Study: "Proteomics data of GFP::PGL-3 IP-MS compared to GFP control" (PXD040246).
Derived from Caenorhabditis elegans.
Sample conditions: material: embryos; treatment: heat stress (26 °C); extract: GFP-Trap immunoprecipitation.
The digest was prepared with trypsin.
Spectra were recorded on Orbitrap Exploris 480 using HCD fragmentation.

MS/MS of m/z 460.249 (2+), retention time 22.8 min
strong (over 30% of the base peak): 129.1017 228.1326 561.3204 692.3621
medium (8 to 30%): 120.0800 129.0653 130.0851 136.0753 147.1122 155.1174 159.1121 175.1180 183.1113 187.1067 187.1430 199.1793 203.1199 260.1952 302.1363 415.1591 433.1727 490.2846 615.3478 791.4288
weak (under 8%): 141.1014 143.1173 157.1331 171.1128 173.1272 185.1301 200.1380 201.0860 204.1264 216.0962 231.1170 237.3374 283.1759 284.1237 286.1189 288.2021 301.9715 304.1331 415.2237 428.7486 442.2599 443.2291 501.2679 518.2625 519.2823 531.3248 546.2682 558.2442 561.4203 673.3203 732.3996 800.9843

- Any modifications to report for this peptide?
  No.

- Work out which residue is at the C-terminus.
  K = lysine.

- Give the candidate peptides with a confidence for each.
  GAVMATEIK - confident

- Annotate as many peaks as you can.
  129.0653 b2 | 129.1017 y1-H2O | 130.0851 y1-NH3 | 143.1173 int(AV-CO) | 147.1122 y1 | 171.1128 int(AV) | 200.1380 a3 | 203.1199 int(VM-CO) | 228.1326 b3 | 231.1170 int(VM) | 260.1952 y2 | 286.1189 int(MAT-H2O) | 304.1331 int(MAT) | 433.1727 int(MATE) | 490.2846 y4 | 561.3204 y5 | 692.3621 y6 | 791.4288 y7

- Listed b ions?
  b2 and b3.

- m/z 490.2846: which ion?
  Ion: y4. m/z: 490.2846. Corresponds to the last 4 residues (TEIK), charge 1+.

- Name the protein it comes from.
  Eukaryotic translation initiation factor 3 subunit D (eif-3.D, P30642), residues 445 to 453.